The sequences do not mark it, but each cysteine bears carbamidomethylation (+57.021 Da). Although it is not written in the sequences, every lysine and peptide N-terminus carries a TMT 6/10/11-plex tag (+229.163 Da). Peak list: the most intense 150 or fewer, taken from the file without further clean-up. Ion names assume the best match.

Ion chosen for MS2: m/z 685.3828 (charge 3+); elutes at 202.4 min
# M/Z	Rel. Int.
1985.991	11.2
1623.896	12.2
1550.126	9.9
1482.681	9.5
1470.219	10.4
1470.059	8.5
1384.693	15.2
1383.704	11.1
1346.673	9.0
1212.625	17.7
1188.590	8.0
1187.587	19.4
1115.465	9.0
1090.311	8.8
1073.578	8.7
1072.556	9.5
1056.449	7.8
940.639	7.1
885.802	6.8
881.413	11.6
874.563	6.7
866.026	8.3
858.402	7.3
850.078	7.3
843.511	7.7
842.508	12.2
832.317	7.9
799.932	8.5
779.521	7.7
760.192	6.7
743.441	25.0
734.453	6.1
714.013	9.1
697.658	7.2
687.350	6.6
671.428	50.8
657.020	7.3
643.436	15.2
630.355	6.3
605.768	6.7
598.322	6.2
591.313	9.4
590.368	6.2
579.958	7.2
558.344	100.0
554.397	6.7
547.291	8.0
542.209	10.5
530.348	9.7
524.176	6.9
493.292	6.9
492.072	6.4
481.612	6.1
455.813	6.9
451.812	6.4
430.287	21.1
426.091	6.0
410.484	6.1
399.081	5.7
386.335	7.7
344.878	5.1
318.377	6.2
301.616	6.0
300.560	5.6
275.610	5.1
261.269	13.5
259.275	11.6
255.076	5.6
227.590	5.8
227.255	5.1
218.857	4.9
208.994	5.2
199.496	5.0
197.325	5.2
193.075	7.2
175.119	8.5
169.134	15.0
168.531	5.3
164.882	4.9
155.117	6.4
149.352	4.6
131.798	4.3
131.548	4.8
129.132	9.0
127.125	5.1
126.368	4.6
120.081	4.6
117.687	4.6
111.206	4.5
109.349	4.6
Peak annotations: 175.119 y1, 630.355 y5, 743.441 y6, 842.508 y7, 1072.556 y9, 1187.587 y10, 1383.704 y12, 430.287 b2, 558.344 b3, 671.428 b4, 1212.625 b9, 530.348 a3, 643.436 a4, 542.209 int. PVDDD, 127.125 reporter ion, 129.132 reporter ion, 843.511 y7 13C, 1188.590 y10 13C
Putative IDs:
1. SLQLPVDDDVINELVR, confident, 99%
Chemical formula: C87[13C]4H153N22[15N]O30
Calculated monoisotopic mass: 2053.1258 Da
Mass error: +0.4 ppm
Intensity explained: 40%
Backbone bonds with an ion: 9 of 15
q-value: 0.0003
Source protein: EF-hand domain-containing protein 1 (MGAL_10B034900, A0A8B6DR40)
Location: 1757-1772
Protein's organism: Mytilus galloprovincialis
Observed mass: 2053.127 Da
Order taken from the database: S1-L2, P5-V6, N12-V15

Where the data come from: The sample derives from Mytilus galloprovincialis. Conditions of this sample: run type: fraction series; material: gills; mixed conditions: control, solvent control (acetone) and TDCPP 10 µg/L at 7 and 28 days; extract: high pH reversed-phase peptide fraction; fraction: fraction 4. Digestion of the proteins employed trypsin. Instrument of acquisition: LTQ Orbitrap Elite.